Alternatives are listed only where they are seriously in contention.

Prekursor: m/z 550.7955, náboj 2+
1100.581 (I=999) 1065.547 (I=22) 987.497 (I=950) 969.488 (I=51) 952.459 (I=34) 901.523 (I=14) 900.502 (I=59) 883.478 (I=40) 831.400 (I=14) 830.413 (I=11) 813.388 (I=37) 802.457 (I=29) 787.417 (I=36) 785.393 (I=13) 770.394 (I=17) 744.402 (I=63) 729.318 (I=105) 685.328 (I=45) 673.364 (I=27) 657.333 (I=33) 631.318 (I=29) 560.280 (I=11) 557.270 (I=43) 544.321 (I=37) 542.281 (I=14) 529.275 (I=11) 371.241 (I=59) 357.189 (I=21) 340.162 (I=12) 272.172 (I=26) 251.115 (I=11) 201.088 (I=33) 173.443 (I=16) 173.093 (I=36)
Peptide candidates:
1. AERAEQQRI 99%
Modified residues: none
Precursor mass error: +2.7 ppm
Bond coverage: 7 of 8
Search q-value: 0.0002
Measured neutral mass: 1099.576 Da
Stretches of unproven order: A1-E2
Explained peaks:
1100.581 (I=999)[parent] 1065.547 (I=22)[unassigned] 987.497 (I=950)[unassigned] 969.488 (I=51)[b8] 952.459 (I=34)[b8-NH3] 901.523 (I=14)[unassigned] 900.502 (I=59)[y7] 883.478 (I=40)[y7-NH3] 831.400 (I=14)[unassigned] 830.413 (I=11)[unassigned] 813.388 (I=37)[b7] 802.457 (I=29)[unassigned] 787.417 (I=36)[unassigned] 785.393 (I=13)[a7] 770.394 (I=17)[unassigned] 744.402 (I=63)[y6] 729.318 (I=105)[unassigned] 685.328 (I=45)[b6] 673.364 (I=27)[y5] 657.333 (I=33)[a6] 631.318 (I=29)[unassigned] 560.280 (I=11)[unassigned] 557.270 (I=43)[b5] 544.321 (I=37)[y4] 542.281 (I=14)[parent-NH3^2+] 529.275 (I=11)[a5] 371.241 (I=59)[unassigned] 357.189 (I=21)[b3] 340.162 (I=12)[b3-NH3] 272.172 (I=26)[unassigned] 251.115 (I=11)[unassigned] 201.088 (I=33)[b2] 173.443 (I=16)[unassigned] 173.093 (I=36)[a2]

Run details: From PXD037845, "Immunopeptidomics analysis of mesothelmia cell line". The sample analysed here came from Homo sapiens. HLA class I immunopeptidome of a patient-derived epithelioid mesothelioma cell line, explored to find candidate tumor antigens (cancer testis antigens, endogenous retrovirus-derived and modified peptides) for vaccines. HLA-I peptides were immunoprecipitated from one cell line and fractionated into 10 pooled RP-HPLC fractions, each analysed by LC-MS/MS. Undigested sample; no protease applied. Measured on Orbitrap Fusion.